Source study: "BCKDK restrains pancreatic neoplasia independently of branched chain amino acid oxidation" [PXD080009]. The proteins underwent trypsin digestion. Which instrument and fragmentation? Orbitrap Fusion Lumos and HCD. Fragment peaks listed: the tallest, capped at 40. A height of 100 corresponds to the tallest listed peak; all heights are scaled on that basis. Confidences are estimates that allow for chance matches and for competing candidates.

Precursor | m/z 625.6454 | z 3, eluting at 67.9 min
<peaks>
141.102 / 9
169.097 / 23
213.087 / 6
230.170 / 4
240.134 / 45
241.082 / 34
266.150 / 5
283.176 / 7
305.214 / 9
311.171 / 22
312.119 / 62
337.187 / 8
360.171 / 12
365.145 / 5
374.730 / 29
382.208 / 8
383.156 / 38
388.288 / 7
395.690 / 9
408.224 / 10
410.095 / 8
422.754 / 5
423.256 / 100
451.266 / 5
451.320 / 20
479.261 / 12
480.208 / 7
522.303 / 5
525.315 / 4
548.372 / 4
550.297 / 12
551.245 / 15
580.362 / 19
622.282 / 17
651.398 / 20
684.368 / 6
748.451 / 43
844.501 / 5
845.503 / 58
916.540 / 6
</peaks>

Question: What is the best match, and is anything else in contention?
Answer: (+42.01)-S(+79.97)EAAPAAPAAAPPAEK(+304.21) - 99%

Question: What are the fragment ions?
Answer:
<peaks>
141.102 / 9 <internal-AP-CO>
169.097 / 23 <internal-AP>
213.087 / 6 <none>
230.170 / 4 <none>
240.134 / 45 <internal-AAP>
241.082 / 34 <b2-H3PO4>
266.150 / 5 <internal-APP>
283.176 / 7 <none>
305.214 / 9 <intact tag>
311.171 / 22 <internal-AAPA>
312.119 / 62 <b3-H3PO4>
337.187 / 8 <internal-PAAP>
360.171 / 12 <none>
365.145 / 5 <none>
374.730 / 29 <y4^2>
382.208 / 8 <none>
383.156 / 38 <b4-H3PO4>
388.288 / 7 <none>
395.690 / 9 <none>
408.224 / 10 <internal-PAAPA>
410.095 / 8 <b3>
422.754 / 5 <none>
423.256 / 100 <y5^2>
451.266 / 5 <none>
451.320 / 20 <y1>
479.261 / 12 <internal-PAAPAA>
480.208 / 7 <b5-H3PO4>
522.303 / 5 <none>
525.315 / 4 <none>
548.372 / 4 <none>
550.297 / 12 <none>
551.245 / 15 <b6-H3PO4>
580.362 / 19 <y2>
622.282 / 17 <b7-H3PO4>
651.398 / 20 <y3>
684.368 / 6 <none>
748.451 / 43 <y4>
844.501 / 5 <none>
845.503 / 58 <y5>
916.540 / 6 <y6>
</peaks>